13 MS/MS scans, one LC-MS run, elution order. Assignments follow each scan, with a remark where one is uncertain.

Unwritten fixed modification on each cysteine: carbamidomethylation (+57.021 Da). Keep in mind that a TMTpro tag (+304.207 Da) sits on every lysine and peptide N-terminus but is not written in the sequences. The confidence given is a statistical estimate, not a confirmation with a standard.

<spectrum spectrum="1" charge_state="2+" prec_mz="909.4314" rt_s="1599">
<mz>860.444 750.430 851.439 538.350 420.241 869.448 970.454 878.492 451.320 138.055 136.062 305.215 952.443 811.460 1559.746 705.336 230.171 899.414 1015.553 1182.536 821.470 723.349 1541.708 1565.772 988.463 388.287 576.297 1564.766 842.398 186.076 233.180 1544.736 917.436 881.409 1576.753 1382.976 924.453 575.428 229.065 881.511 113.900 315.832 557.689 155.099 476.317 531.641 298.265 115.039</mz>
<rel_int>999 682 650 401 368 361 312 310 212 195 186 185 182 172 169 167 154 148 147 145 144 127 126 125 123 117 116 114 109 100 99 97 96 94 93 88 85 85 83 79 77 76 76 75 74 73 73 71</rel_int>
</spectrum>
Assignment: DSS[+79.9663]EHGAPDSK, fair; else DS[+79.9663]SEHGAPDSK, speculative
Neutral mass: 1816.848 Da
Ions assigned for the first candidate: whole tag = 305.215, b1+ = 420.241, y1+ = 451.320, y2+ = 538.350, b3-H3PO4+ = 576.297, b4-H3PO4+ = 705.336, y4+ = 750.430, y5+ = 821.470, b5-H3PO4+ = 842.398, precursor-H3PO4++ = 860.444, y6+ = 878.492, b6-H3PO4+ = 899.414, b7-H3PO4+ = 970.454, y7+ = 1015.553, b9-H3PO4+ = 1182.536

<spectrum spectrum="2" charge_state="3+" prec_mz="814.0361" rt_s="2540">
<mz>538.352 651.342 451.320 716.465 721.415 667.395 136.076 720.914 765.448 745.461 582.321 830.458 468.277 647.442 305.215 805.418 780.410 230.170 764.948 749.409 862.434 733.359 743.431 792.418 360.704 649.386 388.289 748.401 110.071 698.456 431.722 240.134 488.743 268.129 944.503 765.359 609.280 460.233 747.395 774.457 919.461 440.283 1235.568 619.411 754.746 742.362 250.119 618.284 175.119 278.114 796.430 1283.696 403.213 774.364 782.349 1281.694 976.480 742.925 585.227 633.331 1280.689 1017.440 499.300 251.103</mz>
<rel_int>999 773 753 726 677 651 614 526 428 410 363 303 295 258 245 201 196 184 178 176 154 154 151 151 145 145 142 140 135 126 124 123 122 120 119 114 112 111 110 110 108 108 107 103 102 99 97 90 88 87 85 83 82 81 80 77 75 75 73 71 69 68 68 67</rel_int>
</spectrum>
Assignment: YNS[+79.9663]PGGGGGSDYNYESK, firm
Precursor error: -0.5 ppm | Neutral mass: 2439.086 Da
Ions assigned: imm(Y) = 136.076, YN-CO internal = 250.119, YN internal = 278.114, whole tag = 305.215, a1+ = 440.283, y1+ = 451.320, b1+ = 468.277, y2+ = 538.352, b2+ = 582.321, y3-H2O+ = 649.386, b3-H3PO4+ = 651.342, y3+ = 667.395, b4-H3PO4+ = 748.401, b5-H3PO4+ = 805.418, y4+ = 830.458, b6-H3PO4+ = 862.434, b7-H3PO4+ = 919.461, y5+ = 944.503, b8-H3PO4+ = 976.480, b7+ = 1017.440, b11-H3PO4+ = 1235.568

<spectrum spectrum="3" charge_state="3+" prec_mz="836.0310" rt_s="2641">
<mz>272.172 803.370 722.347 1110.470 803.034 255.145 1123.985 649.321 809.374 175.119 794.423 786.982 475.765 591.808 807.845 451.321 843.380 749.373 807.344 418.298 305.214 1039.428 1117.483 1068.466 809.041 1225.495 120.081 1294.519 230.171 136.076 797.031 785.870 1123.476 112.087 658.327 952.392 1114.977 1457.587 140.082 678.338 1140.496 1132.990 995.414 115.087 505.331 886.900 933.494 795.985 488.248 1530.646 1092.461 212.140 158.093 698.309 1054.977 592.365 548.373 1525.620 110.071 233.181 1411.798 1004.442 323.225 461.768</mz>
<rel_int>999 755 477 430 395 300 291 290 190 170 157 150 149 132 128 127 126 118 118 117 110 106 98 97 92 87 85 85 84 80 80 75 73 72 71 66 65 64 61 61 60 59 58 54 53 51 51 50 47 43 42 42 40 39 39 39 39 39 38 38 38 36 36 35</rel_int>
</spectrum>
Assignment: LSSSDRYS[+79.9663]DASDDSFSEPR as its M+1 isotope, firm
Neutral mass: 2505.071 Da (M+1 peak)
Ions assigned: imm(R-NH3) = 112.087, imm(F) = 120.081, imm(Y) = 136.076, y1-NH3+ = 158.093, y1+ = 175.119, y2-NH3+ = 255.145, y2+ = 272.172, whole tag = 305.214, b1+ = 418.298, b6++ = 475.765, y4+ = 488.248, b2+ = 505.331, b8-H3PO4++ = 591.808, b3+ = 592.365, b9-H3PO4++ = 649.321, b9++ = 698.309, y6+ = 722.347, b12-H3PO4++ = 785.870, b5+ = 794.423, precursor-H3PO4+++ = 803.034, precursor-H3PO4+++ isotope = 803.370, y14-H3PO4++ = 807.344, y14-H3PO4++ isotope = 807.845, b13-H3PO4++ = 843.380, b14-H3PO4++ = 886.900, b6-NH3+ = 933.494, y8+ = 952.392, y18-H3PO4++ = 995.414, y9+ = 1039.428, b17-H3PO4++ = 1068.466, y10-H2O+ = 1092.461, y10+ = 1110.470, y11+ = 1225.495, y12-H3PO4+ = 1294.519, y13-H3PO4+ = 1457.587

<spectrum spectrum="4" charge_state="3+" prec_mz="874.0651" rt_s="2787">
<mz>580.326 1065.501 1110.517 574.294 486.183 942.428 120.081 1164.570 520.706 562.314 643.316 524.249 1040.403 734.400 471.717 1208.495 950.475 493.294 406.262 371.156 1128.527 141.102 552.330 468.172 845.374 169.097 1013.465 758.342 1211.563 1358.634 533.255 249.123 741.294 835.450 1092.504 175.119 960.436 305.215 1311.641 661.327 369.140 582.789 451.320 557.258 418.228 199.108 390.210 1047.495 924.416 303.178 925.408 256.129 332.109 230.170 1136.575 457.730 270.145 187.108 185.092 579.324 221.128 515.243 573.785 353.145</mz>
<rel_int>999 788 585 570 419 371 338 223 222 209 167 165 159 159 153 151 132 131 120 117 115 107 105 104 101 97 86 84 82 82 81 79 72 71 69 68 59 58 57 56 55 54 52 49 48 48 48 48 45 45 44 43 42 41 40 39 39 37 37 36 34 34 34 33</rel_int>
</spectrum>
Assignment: TSSPGTDDVFTPAPSDS[+79.9663]PSSQR, firm
Precursor error: +2.8 ppm | Neutral mass: 2619.173 Da
Ions assigned: imm(F) = 120.081, PA-CO internal = 141.102, PA internal = 169.097, y1+ = 175.119, SP internal = 185.092, TP internal = 199.108, FT-CO internal = 221.128, FT internal = 249.123, PGT internal = 256.129, TPA internal = 270.145, y2+ = 303.178, whole tag = 305.215, TDD internal = 332.109, PGTD internal = 371.156, y3+ = 390.210, b1+ = 406.262, y9-H3PO4++ = 471.717, PGTDD internal = 486.183, b2+ = 493.294, y9++ = 520.706, a3+ = 552.330, b3-H2O+ = 562.314, y5+ = 574.294, b3+ = 580.326, y6-H3PO4+ = 643.316, b5+ = 734.400, y6+ = 741.294, y7-H3PO4+ = 758.342, b6+ = 835.450, y8-H3PO4+ = 845.374, y9-H3PO4+ = 942.428, b7+ = 950.475, y10-H3PO4+ = 1013.465, y9+ = 1040.403, b8-H2O+ = 1047.495, b8+ = 1065.501, y11-H3PO4+ = 1110.517, a9+ = 1136.575, b9+ = 1164.570, y11+ = 1208.495, y12-H3PO4+ = 1211.563, b10+ = 1311.641, y13-H3PO4+ = 1358.634

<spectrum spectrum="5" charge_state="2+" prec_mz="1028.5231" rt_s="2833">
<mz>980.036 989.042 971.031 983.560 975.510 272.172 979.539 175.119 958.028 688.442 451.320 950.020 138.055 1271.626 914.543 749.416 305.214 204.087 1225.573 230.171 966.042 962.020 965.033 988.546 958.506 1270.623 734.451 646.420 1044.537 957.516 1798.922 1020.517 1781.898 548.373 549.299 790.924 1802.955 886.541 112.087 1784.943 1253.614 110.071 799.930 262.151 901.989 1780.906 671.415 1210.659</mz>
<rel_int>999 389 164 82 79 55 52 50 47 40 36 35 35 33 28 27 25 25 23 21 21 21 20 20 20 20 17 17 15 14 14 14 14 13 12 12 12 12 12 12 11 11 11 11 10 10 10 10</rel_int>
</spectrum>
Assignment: GGLRPES[+79.9663]PESLTSVSR, good
Precursor error: -0.3 ppm | Neutral mass: 2055.032 Da
Ions assigned: imm(R-NH3) = 112.087, y1+ = 175.119, y2+ = 262.151, whole tag = 305.214, y5+ = 549.299, b4-NH3+ = 671.415, b4+ = 688.442, y7+ = 749.416, a6+ = 886.541, b6+ = 914.543, y9+ = 975.510, precursor-H3PO4++ = 979.539, b7-H3PO4+ = 983.560, y10-H3PO4+ = 1044.537, y12-H3PO4+ = 1270.623

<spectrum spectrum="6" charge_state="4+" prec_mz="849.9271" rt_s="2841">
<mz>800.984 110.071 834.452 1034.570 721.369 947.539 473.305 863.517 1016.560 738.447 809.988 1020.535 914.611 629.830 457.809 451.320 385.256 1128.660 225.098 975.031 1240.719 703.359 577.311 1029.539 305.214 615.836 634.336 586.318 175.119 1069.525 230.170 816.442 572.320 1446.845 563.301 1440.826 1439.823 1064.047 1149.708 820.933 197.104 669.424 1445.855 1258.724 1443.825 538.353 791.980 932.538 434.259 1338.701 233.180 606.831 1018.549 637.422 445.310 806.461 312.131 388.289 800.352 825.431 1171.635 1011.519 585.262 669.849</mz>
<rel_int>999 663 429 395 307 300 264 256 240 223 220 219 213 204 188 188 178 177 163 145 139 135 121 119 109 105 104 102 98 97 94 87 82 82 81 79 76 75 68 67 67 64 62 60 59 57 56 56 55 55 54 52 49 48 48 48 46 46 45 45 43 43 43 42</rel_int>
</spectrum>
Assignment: EEASLLSHSPGTSNQSQPCS[+79.9663]PKPIR as its M+1 isotope, firm
Neutral mass: 3395.679 Da (M+1 peak)
Ions assigned: imm(H) = 110.071, y1+ = 175.119, SH-CO internal = 197.104, SH internal = 225.098, whole tag = 305.214, SHS internal = 312.131, y3+ = 385.256, b1+ = 434.259, y5++ = 457.809, b2+ = 563.301, b8-H2O++ = 577.311, PGTSNQ internal = 585.262, b8++ = 586.318, b9++ = 629.830, b3+ = 634.336, y8++ = 669.849, b4-H2O+ = 703.359, b4+ = 721.369, a5+ = 806.461, b5-H2O+ = 816.442, b5+ = 834.452, y5+ = 914.611, b6+ = 947.539, b7-H2O+ = 1016.560, y16-H3PO4++ = 1020.535, b7+ = 1034.570, y17-H3PO4++ = 1064.047, y16++ = 1069.525, b8+ = 1171.635, y8-H3PO4+ = 1240.719, y8+ = 1338.701

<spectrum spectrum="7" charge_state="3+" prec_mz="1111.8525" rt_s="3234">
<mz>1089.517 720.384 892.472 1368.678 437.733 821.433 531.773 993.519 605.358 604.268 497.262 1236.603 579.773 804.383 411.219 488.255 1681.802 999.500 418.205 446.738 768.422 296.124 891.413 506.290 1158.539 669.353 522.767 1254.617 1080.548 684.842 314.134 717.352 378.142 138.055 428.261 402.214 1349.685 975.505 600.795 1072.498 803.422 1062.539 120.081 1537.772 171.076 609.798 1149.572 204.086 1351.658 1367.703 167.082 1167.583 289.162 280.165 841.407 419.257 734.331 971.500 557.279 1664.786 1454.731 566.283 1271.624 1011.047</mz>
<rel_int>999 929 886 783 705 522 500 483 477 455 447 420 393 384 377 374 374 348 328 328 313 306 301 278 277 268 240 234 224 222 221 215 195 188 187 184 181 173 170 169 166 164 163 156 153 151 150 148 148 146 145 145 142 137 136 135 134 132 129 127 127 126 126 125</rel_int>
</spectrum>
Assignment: GATSAEPGSSNHTNM[+15.9949]GNLAVLSQGNTS[+79.9663]SSR as its M+1 isotope, speculative; else GATSAEPGSSNHTNM[+15.9949]GNLAVLSQGNTSSS[+79.9663]R as its M+1 isotope, speculative; else GATSAEPGSSNHTNM[+15.9949]GNLAVLSQGNTSS[+79.9663]SR as its M+1 isotope, speculative
Neutral mass: 3332.536 Da (M+1 peak)
Ions assigned for the first candidate: y4-H3PO4+ = 418.205, b6-H2O+ = 803.422, b6+ = 821.433, b8+ = 975.505, b9+ = 1062.539, b10+ = 1149.572

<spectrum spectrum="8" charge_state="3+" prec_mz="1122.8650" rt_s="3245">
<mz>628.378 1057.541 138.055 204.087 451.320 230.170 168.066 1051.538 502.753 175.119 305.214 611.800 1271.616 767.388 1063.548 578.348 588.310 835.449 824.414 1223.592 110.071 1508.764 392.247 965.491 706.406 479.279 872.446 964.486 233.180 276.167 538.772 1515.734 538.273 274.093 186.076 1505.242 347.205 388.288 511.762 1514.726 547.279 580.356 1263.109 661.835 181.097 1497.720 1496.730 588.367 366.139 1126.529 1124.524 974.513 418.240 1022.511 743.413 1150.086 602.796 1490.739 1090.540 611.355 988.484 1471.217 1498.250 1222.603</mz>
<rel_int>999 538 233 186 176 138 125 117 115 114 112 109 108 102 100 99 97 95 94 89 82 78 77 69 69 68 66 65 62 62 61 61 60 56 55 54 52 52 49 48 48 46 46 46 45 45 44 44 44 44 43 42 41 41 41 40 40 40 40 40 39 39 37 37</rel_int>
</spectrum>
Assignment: SSVQEECVSTISS[+79.9663]S[+79.9663]KDEDPLAATR as its M+2 isotope, speculative; else SSVQEECVS[+79.9663]TIS[+79.9663]SSKDEDPLAATR as its M+2 isotope, speculative; else SSVQEECVSTIS[+79.9663]S[+79.9663]SKDEDPLAATR as its M+2 isotope, speculative; else SSVQEECVS[+79.9663]TISS[+79.9663]SKDEDPLAATR as its M+2 isotope, speculative
Neutral mass: 3365.573 Da (M+2 peak)
Ions assigned for the first candidate: y1+ = 175.119, y2+ = 276.167, whole tag = 305.214, y3+ = 347.205, b1+ = 392.247, y4+ = 418.240, b2+ = 479.279, b3+ = 578.348, y6-NH3+ = 611.355, y6+ = 628.378, b4+ = 706.406, y7+ = 743.413, b5+ = 835.449, y8+ = 872.446, b6+ = 964.486, b6+ isotope = 965.491, y16-H3PO4++ = 1022.511, b7+ = 1124.524, b8+ = 1223.592

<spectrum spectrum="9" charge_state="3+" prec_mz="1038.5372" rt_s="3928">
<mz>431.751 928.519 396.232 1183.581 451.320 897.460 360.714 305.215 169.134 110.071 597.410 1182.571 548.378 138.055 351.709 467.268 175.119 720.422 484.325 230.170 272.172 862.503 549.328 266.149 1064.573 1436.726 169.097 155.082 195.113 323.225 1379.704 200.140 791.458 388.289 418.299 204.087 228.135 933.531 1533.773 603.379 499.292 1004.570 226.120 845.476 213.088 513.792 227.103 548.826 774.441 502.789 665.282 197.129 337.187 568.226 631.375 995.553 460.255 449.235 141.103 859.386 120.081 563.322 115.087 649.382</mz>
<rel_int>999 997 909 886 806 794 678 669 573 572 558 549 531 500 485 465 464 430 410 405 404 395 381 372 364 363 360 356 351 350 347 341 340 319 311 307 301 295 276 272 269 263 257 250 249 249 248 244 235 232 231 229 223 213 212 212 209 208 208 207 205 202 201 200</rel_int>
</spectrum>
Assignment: AVQGGGAT[+79.9663]PVVGAVQGPVPGMPPMTQAPR as its M+2 isotope, good
Neutral mass: 3112.590 Da (M+2 peak)
Ions assigned: y1+ = 175.119, y2+ = 272.172, whole tag = 305.215, y8++ = 449.235, b3+ = 603.379, b6+ = 774.441, b7+ = 845.476, y8+ = 897.460, b8-H3PO4+ = 928.519, y11+ = 1182.571, y11+ isotope = 1183.581

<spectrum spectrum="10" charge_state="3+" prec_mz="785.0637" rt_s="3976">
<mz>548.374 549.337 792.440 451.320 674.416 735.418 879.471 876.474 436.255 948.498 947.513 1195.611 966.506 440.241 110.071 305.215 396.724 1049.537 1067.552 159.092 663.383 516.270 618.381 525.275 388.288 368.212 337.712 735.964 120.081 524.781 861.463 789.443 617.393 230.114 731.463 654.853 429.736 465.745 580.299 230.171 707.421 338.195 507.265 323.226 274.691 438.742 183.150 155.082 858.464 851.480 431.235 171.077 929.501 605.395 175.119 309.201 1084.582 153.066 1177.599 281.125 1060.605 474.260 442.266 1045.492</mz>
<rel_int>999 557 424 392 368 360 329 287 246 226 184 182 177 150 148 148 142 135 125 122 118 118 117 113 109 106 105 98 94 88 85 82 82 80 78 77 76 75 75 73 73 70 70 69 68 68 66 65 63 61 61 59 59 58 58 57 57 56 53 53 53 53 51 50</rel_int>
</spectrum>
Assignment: MLWGSSTQLASDGS[+79.9663]PK, firm
Precursor error: +0.5 ppm | Neutral mass: 2352.169 Da
Ions assigned: imm(W) = 159.092, TQ internal = 230.114, y2++ = 274.691, whole tag = 305.215, y3-H3PO4++ = 309.201, y4-H3PO4++ = 337.712, b1+ = 436.255, y6-H3PO4++ = 438.742, y1+ = 451.320, y7-H3PO4++ = 474.260, y2+ = 548.374, b2+ = 549.337, y3-H3PO4+ = 617.393, y4-H3PO4+ = 674.416, a3+ = 707.421, b3+ = 735.418, y5-H3PO4+ = 789.443, b4+ = 792.440, a5+ = 851.480, b5-H2O+ = 861.463, y6-H3PO4+ = 876.474, b5+ = 879.471, y7-H3PO4+ = 947.513, b6-H2O+ = 948.498, b6+ = 966.506, y7+ = 1045.492, b7-H2O+ = 1049.537, y8-H3PO4+ = 1060.605, b7+ = 1067.552, b8-H2O+ = 1177.599, b8+ = 1195.611

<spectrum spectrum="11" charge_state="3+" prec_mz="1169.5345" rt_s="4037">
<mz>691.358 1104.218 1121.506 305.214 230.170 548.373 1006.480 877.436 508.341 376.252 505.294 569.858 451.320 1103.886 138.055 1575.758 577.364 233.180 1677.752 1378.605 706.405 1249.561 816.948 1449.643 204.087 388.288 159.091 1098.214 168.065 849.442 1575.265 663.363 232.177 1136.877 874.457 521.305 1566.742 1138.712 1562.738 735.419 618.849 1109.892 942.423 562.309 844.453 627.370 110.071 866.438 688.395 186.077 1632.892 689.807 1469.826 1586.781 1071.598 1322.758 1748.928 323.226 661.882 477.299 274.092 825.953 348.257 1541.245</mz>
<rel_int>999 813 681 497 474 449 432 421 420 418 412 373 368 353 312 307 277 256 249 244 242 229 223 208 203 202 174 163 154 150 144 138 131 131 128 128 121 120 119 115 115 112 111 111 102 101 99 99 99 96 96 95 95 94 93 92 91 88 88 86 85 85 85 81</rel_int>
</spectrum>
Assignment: AEGEWEDQEALDYFS[+79.9663]DKES[+79.9663]GK as its M+1 isotope, fair; else AEGEWEDQEALDY[+79.9663]FSDKES[+79.9663]GK as its M+1 isotope, speculative
Neutral mass: 3505.582 Da (M+1 peak)
Ions assigned for the first candidate: imm(W) = 159.091, whole tag = 305.214, a1+ = 348.257, b1+ = 376.252, y1+ = 451.320, a2+ = 477.299, b2+ = 505.294, y2+ = 508.341, b3+ = 562.309, y5-H3PO4++ = 569.858, y3-H3PO4+ = 577.364, y5++ = 618.849, y6-H3PO4++ = 627.370, a4+ = 663.363, b4+ = 691.358, y4-H3PO4+ = 706.405, a5+ = 849.442, b5+ = 877.436, b6+ = 1006.480, b7+ = 1121.506, y5-H3PO4+ = 1138.712, b8+ = 1249.561, b9+ = 1378.605, b10+ = 1449.643, b11+ = 1562.738, b12+ = 1677.752

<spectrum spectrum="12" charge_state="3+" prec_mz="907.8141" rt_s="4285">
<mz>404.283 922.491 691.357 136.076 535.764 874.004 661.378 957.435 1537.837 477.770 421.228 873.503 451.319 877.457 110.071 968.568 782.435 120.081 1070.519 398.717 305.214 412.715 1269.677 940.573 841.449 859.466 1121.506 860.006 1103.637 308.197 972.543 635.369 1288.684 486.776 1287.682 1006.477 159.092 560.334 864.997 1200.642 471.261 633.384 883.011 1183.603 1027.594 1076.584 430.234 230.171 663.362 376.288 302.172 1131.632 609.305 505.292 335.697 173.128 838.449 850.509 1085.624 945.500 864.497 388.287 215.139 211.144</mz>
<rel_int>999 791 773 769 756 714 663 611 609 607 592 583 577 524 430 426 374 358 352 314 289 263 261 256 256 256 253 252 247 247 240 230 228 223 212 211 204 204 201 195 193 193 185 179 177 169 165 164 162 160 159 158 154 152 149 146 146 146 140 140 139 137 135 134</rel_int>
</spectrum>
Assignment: VSS[+79.9663]QGNLIPARPAPAPPLYSSLT as its M+1 isotope, tentative; else VS[+79.9663]SQGNLIPARPAPAPPLYSSLT as its M+1 isotope, speculative
Neutral mass: 2720.420 Da (M+1 peak)
Ions assigned for the first candidate: imm(Y) = 136.076, y2-H2O+ = 215.139, y3-H2O+ = 302.172, whole tag = 305.214, PPL internal = 308.197, a1+ = 376.288, b1+ = 404.283, PPLY internal = 471.261, b3-H3PO4+ = 560.334, b13++ = 838.449, b6-H3PO4+ = 859.466, b15-H3PO4++ = 873.503, b15-H3PO4++ isotope = 874.004, b15++ = 922.491, b6+ = 957.435, b7-H3PO4+ = 972.543, b7+ = 1070.519, b8-H3PO4+ = 1085.624, b8+ = 1183.603, y15+ = 1537.837

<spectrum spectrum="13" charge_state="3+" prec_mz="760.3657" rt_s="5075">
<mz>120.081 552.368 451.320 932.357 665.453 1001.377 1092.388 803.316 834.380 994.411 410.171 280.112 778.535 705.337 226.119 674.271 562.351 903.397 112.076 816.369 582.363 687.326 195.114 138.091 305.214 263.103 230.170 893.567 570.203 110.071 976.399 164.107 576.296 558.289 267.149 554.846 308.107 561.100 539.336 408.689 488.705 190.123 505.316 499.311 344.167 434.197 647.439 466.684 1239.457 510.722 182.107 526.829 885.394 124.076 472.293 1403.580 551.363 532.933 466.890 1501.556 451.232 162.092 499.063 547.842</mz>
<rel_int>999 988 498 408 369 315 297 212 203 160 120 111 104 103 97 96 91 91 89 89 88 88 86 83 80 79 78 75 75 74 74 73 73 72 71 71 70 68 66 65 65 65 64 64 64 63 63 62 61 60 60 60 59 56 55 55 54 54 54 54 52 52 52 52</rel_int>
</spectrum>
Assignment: SS[+79.9663]DEECFFDLLTK, tentative; else S[+79.9663]SDEECFFDLLTK, speculative
Neutral mass: 2278.075 Da
Ions assigned for the first candidate: imm(F) = 120.081, FD internal = 263.103, CF-CO internal = 280.112, whole tag = 305.214, CF internal = 308.107, FFD internal = 410.171, y1+ = 451.320, y2+ = 552.368, CFFD internal = 570.203, b3-H3PO4+ = 576.296, y3-H2O+ = 647.439, y3+ = 665.453, b3+ = 674.271, b4-H3PO4+ = 705.337, y4+ = 778.535, b4+ = 803.316, b5-H3PO4+ = 834.380, y5+ = 893.567, b5+ = 932.357, b6-H3PO4+ = 994.411, b6+ = 1092.388, b7+ = 1239.457, b9-H3PO4+ = 1403.580, b9+ = 1501.556

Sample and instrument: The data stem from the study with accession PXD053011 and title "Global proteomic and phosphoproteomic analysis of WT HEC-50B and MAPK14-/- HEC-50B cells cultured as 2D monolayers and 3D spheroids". organism=Homo sapiens. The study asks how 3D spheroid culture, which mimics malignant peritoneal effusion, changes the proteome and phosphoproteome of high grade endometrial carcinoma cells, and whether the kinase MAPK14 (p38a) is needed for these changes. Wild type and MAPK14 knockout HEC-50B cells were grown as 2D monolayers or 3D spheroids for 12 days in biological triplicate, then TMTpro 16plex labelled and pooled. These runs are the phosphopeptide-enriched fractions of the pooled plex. The protein sample was treated with trypsin for digestion. Acquisition details: instrument Orbitrap Exploris 480, fragmentation HCD.